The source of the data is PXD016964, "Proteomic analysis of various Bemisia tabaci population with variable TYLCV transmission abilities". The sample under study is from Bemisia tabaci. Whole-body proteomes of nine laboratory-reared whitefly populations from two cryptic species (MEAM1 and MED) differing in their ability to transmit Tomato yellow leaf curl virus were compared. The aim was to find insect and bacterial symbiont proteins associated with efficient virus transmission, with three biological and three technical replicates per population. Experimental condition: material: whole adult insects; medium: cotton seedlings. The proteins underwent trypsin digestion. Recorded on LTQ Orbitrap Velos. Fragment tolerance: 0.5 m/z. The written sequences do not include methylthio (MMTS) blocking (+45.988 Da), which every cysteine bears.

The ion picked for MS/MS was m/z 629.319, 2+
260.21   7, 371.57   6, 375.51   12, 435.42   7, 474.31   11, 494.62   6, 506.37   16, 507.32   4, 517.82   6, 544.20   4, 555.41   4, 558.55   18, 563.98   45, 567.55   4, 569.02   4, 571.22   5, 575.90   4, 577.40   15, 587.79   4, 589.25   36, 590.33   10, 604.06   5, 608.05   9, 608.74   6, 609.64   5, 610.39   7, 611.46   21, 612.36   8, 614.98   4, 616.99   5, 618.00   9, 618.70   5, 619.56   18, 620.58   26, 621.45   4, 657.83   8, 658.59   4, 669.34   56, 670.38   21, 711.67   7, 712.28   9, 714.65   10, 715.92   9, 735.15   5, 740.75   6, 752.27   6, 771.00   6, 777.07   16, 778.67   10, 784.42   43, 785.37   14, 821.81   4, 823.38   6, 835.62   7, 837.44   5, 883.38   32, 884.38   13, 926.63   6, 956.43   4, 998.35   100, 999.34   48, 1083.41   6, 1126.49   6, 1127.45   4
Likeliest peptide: MKDVDYAFLR (confidence 99%)
Molecular formula: C57H88N14O16S | Calculated monoisotopic mass: 1256.6223 Da | Share of listed intensity explained: 64% | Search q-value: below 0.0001 | Source protein: transketolase (BEMITA_LOCUS270, A0A9N9ZYM0) | Organism: Bemisia tabaci | Order taken from the database: F8-L9
Peaks accounted for: 260.21 b_2+, 435.42 y_3+, 474.31 b_4+, 506.37 y_4+, 507.32 y_4+ M+1, 563.98 y_9++, 571.22 b_5-H2O+, 589.25 b_5+, 590.33 b_5+ M+1, 620.58 precursor-H2O++, 669.34 y_5+, 670.38 y_5+ M+1, 735.15 b_6-NH3+, 752.27 b_6+, 784.42 y_6+, 785.37 y_6+ M+1, 823.38 b_7+, 883.38 y_7+, 884.38 y_7+ M+1, 998.35 y_8+, 999.34 y_8+ M+1, 1083.41 b_9+, 1126.49 y_9+, 1127.45 y_9+ M+1